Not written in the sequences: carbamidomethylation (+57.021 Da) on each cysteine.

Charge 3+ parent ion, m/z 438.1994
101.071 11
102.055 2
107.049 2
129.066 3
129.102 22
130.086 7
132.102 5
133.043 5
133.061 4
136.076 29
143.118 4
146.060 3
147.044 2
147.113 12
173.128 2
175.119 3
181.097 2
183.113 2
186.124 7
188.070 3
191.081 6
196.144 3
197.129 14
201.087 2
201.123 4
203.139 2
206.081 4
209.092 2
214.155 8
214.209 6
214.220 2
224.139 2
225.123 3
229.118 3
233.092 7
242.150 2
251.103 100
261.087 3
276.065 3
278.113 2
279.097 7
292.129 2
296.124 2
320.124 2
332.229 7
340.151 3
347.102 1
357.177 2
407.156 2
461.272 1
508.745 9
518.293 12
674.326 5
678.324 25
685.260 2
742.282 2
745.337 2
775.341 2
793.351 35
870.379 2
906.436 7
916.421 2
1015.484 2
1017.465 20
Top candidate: DYQIDCGEGKK (0.99)
Modifications: only the fixed ones
Theoretical neutral mass: 1311.5765 Da
Precursor mass error: -0.1 ppm
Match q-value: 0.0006
Measured neutral mass: 1311.576 Da
Order taken from the database: D1-Y2, G9-K10
Peak annotations:
101.071 11 imm Q
102.055 2 imm E
107.049 2 ?
129.066 3 ?
129.102 22 y1-H2O+
130.086 7 y1-NH3+
132.102 5 ?
133.043 5 imm C(cam)
133.061 4 ?
136.076 29 imm Y
143.118 4 ?
146.060 3 ?
147.044 2 ?
147.113 12 y1+
173.128 2 ?
175.119 3 ?
181.097 2 ?
183.113 2 ?
186.124 7 int GK
188.070 3 ?
191.081 6 ?
196.144 3 ?
197.129 14 ?
201.087 2 ?
201.123 4 int ID-CO
203.139 2 ?
206.081 4 ?
209.092 2 ?
214.155 8 int QI-CO
214.209 6 ?
214.220 2 ?
224.139 2 ?
225.123 3 ?
229.118 3 int ID
233.092 7 ?
242.150 2 int QI
251.103 100 a2+
261.087 3 b2-H2O+
276.065 3 int DC
278.113 2 ?
279.097 7 b2+
292.129 2 int YQ
296.124 2 ?
320.124 2 ?
332.229 7 y3+
340.151 3 ?
347.102 1 int CGE
357.177 2 int QID
407.156 2 b3+
461.272 1 y4+
508.745 9 y9-H2O++
518.293 12 y5+
674.326 5 ?
678.324 25 y6+
685.260 2 ?
742.282 2 ?
745.337 2 ?
775.341 2 y7-H2O+
793.351 35 y7+
870.379 2 ?
906.436 7 y8+
916.421 2 ?
1015.484 2 ?
1017.465 20 y9-NH3+

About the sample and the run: Derived from Nicotiana benthamiana. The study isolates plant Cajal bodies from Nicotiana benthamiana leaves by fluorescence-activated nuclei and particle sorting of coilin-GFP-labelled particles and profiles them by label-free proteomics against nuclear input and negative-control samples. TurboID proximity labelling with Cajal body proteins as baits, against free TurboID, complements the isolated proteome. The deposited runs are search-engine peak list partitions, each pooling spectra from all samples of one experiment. Conditions of this sample: material: leaf; extract: streptavidin-enriched biotinylated proteins; treatment: biotin labelling; method: Q Exactive HF, top7; pooled peak list. The protein sample was treated with trypsin for digestion. Note that fragments of known charge are reported as if singly charged.